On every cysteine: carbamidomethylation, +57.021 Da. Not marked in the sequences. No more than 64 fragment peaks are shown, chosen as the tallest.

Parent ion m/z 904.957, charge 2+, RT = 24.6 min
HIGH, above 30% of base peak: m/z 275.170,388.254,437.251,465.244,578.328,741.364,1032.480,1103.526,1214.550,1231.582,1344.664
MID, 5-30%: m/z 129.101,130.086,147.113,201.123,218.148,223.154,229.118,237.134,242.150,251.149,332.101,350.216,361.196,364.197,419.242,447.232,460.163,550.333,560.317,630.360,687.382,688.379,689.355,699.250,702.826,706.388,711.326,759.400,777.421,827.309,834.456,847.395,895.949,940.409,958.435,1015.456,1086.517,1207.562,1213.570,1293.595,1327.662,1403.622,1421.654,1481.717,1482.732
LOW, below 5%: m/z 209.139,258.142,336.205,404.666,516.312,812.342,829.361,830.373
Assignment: EVVHIQAGQCGNQIGAK, secure
Mods: only the fixed ones; Molecular formula: C75H125N25O25S; Monoisotopic mass: 1807.8999 Da; Bond coverage: 14 of 16; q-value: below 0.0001; Species: Phaeodactylum tricornutum; Measured neutral mass: 1807.899 Da
Annotation: {"147.113": "y1", "218.148": "y2", "275.170": "y3", "388.254": "y4", "516.312": "y5", "630.360": "y6", "687.382": "y7", "847.395": "y8", "1032.480": "y10", "1103.526": "y11", "1231.582": "y12", "1344.664": "y13", "1481.717": "y14", "741.364": "y14++", "229.118": "b2", "465.244": "b4", "578.328": "b5", "706.388": "b6", "777.421": "b7", "1293.595": "b12", "1421.654": "b13", "711.326": "b13++", "129.101": "y1-H2O", "130.086": "y1-NH3", "258.142": "y3-NH3", "830.373": "y8-NH3", "958.435": "y9-NH3", "1015.456": "y10-NH3", "1214.550": "y12-NH3", "447.232": "b4-H2O", "560.317": "b5-H2O", "688.379": "b6-H2O", "689.355": "b6-NH3", "702.826": "b13-NH3++", "201.123": "a2", "437.251": "a4", "550.333": "a5", "895.949": "precursor-H2O++", "209.139": "int. VH-CO", "223.154": "int. HI-CO", "237.134": "int. VH", "242.150": "int. IQ", "251.149": "int. HI", "332.101": "int. CGN", "350.216": "int. VHI", "1482.732": "y14 isotope"}

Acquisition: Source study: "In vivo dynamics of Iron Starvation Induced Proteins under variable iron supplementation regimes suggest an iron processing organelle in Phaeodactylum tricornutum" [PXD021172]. The sample comes from Phaeodactylum tricornutum. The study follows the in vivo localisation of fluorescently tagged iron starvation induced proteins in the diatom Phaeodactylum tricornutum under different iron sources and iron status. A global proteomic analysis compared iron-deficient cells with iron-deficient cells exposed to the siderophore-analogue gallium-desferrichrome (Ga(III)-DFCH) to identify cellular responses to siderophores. Conditions of this sample: material: cells. The protease used was trypsin. The peptides were measured on Q Exactive Plus.